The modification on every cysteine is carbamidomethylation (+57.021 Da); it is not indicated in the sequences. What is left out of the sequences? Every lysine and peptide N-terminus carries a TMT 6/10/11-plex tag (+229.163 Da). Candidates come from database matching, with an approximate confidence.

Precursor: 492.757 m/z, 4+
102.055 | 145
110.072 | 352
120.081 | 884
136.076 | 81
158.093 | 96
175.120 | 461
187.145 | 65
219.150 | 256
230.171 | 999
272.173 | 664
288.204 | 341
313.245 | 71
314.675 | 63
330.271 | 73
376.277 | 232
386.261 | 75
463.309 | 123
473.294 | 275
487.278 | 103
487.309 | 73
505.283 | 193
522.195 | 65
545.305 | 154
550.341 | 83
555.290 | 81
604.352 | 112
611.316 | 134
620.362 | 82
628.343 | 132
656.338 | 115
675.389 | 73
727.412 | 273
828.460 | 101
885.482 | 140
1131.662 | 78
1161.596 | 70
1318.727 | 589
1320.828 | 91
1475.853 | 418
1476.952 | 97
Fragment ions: 110.072: immonium H, 158.093: y1-NH3, 175.120: y1, 230.171: intact tag, 272.173: y2, 487.278: b3-H2O, 505.283: b3, 522.195: internal PDHGD, 604.352: b4, 675.389: b5
ID: SSTVATLQGTPDHGDPR (90%)
PTMs: only the fixed ones
Matched intensity: 37%
Backbone bonds with an ion: 5 of 16
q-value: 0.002
Source protein: Mitotic interactor and substrate of PLK1 (MISP, Q8IVT2)
Position in protein: 155-171
Species: Homo sapiens
Order taken from the database: S1-T3, T6-D15

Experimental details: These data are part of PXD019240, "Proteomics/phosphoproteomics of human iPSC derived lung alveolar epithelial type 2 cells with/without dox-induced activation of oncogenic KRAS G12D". Organism of origin: Homo sapiens. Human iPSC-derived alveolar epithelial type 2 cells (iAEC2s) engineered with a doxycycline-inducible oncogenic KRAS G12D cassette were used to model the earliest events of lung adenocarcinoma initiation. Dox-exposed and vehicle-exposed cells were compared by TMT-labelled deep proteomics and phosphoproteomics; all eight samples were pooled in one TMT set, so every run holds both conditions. The sample: strain: iPSC line with NKX2-1 GFP and SFTPC tdTomato reporters; material: iPSC-derived alveolar epithelial type 2 cells; genotype: doxycycline-inducible KRAS G12D in AAVS1; extract: whole proteome; tmt mix: doxycycline vs vehicle. Digested with trypsin. MS used: Q Exactive HF-X. Note that fragments of known charge are reported as if singly charged.